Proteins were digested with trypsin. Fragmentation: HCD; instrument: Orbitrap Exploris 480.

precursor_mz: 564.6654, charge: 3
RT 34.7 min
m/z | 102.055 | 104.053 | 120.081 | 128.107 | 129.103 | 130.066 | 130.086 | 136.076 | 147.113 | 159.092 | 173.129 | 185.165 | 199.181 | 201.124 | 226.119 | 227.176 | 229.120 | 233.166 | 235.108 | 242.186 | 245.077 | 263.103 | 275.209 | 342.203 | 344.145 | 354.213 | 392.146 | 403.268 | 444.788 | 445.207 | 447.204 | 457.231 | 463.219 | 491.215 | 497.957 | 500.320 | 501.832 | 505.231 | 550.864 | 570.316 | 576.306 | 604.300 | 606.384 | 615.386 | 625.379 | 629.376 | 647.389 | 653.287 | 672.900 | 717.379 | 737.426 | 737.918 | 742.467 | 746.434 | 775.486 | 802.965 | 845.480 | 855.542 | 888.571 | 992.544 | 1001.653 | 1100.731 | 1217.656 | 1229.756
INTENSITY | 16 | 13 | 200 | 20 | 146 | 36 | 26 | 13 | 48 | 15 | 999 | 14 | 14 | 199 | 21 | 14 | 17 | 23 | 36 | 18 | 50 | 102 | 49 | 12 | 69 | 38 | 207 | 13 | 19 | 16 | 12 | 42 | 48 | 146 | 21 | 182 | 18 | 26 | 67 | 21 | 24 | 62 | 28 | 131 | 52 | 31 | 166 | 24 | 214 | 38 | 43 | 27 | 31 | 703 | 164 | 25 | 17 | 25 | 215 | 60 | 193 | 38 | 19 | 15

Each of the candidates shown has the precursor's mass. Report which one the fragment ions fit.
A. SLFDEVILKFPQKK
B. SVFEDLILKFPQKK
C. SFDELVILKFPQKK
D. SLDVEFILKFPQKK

Choice A, SLFDEVILKFPQKK.

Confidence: 0.99
Ion assignments:
102.055 imm(E)
120.081 imm(F)
129.103 y1-H2O+
130.086 y1-NH3+
147.113 y1+
173.129 a2+
199.181 internal IL-CO
201.124 b2+
226.119 internal PQ
227.176 internal IL
229.120 internal EV
235.108 internal FD-CO
242.186 internal LK
245.077 internal DE
263.103 internal FD
275.209 y2+
342.203 internal EVI
344.145 internal DEV
354.213 internal PQK
392.146 internal FDE
403.268 y3+
444.788 y7++
445.207 b4-H2O+
457.231 internal DEVI
463.219 b4+
491.215 internal FDEV
497.957 y12+++
500.320 y4+
505.231 internal LFDE
550.864 y9++
606.384 y10-H2O++
615.386 y10++
647.389 y5+
672.900 y11++
737.426 y12-H2O++
737.918 y12-NH3++
746.434 y12++
775.486 y6+
888.571 y7+
1001.653 y8+
1100.731 y9+
1229.756 y10+